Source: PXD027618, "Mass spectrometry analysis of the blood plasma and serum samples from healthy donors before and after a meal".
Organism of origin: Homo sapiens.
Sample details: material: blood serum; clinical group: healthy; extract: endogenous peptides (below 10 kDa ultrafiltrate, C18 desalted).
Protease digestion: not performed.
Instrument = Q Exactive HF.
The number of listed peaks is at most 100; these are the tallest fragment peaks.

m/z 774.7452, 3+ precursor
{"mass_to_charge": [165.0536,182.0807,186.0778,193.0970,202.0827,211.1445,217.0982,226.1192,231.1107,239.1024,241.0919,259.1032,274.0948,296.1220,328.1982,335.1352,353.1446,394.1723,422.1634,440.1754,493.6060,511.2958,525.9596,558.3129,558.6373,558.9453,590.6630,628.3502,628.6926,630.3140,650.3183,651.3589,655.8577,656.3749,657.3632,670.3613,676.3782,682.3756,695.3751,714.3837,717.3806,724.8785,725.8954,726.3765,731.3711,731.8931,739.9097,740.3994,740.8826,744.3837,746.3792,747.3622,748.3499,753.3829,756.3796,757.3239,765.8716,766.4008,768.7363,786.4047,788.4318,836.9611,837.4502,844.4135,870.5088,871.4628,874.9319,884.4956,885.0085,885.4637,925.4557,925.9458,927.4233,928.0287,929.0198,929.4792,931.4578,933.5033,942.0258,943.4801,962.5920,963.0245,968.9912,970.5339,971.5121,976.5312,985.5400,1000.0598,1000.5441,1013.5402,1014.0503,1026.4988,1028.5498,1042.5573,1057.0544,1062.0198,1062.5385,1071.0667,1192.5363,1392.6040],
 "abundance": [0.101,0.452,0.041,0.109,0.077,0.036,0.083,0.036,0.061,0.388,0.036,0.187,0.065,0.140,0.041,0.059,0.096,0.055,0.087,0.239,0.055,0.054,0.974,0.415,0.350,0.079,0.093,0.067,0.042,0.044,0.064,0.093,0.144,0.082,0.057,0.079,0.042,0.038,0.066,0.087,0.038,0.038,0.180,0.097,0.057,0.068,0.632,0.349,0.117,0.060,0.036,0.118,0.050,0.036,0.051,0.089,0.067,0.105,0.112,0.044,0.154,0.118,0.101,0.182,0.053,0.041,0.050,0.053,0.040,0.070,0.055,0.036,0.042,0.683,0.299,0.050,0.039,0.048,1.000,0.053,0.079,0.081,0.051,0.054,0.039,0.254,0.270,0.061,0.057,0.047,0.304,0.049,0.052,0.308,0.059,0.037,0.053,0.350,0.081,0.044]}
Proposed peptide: DKKREEAPSLRPAPPPISGGGY
Confidence: near certain
Modifications: none | Molecular formula: C102H164N30O32 | Theoretical neutral mass: 2321.2128 Da | Error: +0.4 ppm | Share of listed intensity explained: 50% | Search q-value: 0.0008 | Organism: Homo sapiens | Measured neutral mass: 2321.214 Da | Order not fixed by the main ion series: D1-E5, A7-R11, P12-A13, P16-I17
Fragment matches:
942.03  b17++
739.91  b13++
182.08  y1+
239.10  y2+
1071.07  b21++
740.40  b13++ isotope
1042.56  b20++
1014.05  b19++
985.54  b18++
976.53  b18-H2O++
440.18  y5+
259.10  internal-SGGG
844.41  y9+
788.43  b14++
655.86  b11++
296.12  y3+
747.36  y8+
836.96  b15++
768.74  prec-H2O+++
837.45  b15++ isotope
353.14  y4+
422.16  y5-H2O+
202.08  internal-SGG
695.38  b12-H2O++
650.32  y7+
335.14  y4-H2O+
657.36  b5+
511.30  b4-NH3+
933.50  b17-NH3++
786.40  b6+
724.88  y15-NH3++
226.12  b2-H2O+
211.14  internal-PI